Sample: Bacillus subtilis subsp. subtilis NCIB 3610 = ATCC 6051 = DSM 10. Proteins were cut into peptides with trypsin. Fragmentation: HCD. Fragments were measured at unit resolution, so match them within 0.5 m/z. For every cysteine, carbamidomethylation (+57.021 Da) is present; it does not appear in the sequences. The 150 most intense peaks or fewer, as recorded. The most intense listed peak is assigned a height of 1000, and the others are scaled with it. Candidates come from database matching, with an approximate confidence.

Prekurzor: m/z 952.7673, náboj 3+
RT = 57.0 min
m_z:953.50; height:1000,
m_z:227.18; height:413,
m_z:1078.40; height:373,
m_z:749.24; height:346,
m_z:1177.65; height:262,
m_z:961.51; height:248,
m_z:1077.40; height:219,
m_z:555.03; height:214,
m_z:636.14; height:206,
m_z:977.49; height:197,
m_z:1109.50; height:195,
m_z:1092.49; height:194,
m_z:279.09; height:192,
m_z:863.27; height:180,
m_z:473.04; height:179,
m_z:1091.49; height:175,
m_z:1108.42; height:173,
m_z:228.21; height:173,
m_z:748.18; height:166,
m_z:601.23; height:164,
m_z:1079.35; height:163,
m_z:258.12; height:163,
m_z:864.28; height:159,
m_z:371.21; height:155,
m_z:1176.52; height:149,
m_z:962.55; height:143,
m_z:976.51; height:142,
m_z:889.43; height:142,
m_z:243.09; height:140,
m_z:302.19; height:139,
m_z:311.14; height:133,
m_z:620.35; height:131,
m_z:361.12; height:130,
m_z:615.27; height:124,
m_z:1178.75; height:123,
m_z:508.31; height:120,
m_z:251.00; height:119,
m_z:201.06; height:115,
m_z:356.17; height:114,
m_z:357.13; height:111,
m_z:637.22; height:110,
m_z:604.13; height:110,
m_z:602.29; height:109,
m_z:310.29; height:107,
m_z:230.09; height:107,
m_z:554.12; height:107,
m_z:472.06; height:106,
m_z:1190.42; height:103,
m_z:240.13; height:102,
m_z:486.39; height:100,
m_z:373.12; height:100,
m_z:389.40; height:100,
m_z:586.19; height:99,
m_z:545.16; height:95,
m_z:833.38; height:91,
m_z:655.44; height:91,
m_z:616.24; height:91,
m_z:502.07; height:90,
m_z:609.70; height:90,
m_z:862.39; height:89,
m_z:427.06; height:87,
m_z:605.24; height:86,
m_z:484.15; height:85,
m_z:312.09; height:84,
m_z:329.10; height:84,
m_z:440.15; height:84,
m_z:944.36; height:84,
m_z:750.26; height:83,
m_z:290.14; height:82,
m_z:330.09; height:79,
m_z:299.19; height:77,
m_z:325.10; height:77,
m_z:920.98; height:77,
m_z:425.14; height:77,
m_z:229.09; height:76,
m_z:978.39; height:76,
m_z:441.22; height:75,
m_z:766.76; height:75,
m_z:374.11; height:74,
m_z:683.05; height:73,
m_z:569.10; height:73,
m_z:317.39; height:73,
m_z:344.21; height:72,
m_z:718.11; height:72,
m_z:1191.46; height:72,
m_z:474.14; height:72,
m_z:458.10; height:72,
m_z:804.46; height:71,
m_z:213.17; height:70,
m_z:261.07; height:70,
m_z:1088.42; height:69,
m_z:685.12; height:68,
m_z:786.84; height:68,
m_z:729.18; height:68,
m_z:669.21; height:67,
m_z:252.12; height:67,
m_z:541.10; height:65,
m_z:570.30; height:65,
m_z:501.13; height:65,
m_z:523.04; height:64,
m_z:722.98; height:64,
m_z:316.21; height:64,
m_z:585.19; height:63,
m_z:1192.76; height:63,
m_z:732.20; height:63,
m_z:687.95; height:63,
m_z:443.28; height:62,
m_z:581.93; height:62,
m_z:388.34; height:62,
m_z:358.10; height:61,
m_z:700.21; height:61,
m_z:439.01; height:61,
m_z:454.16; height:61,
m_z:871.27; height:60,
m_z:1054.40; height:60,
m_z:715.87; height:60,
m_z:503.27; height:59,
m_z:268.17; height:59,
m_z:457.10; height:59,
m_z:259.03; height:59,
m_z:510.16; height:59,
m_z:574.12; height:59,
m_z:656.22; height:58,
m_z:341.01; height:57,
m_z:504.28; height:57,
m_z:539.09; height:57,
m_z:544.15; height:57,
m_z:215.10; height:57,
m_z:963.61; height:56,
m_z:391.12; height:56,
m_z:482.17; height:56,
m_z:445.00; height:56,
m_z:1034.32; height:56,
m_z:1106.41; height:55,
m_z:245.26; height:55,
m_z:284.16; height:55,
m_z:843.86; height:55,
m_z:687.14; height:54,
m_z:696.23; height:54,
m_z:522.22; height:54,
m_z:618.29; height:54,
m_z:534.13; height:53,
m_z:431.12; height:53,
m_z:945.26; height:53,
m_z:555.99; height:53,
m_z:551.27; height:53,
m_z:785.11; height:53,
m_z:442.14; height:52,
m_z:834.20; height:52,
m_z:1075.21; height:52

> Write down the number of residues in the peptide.
It has 25 residues.

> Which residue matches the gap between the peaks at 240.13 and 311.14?
Measured gap 71.01 versus residue mass 71.04: a match to alanine (A).

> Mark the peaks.
y2 +DR (290.14), y3 +A (361.12), y5 +QF (636.14), y6 +I (749.24), y7 +L (862.39), y8 +D (977.49), y9 +N (1091.49), b2 +[Gln->pyro-Glu]-QQ (240.13), b3 +A (311.14), b4 +E (440.15), b7 +SSD (729.18), b10 +HNQ (1108.42), b11²⁺ +M (620.35), b19²⁺ (1054.40), y5-H2O (618.29), b5-NH3 (510.16), y5 13C (637.22), y6 13C (750.26), y8 13C (978.39)

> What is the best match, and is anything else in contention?
  [Gln->pyro-Glu]-QQAESSDHNQMAVQEVNDLIQFADR (very high, 99%)

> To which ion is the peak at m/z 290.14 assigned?
Identity of m/z 290.14: y2 - the last 2 residues (DR), charge 1+.

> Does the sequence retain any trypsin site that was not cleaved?
No, none.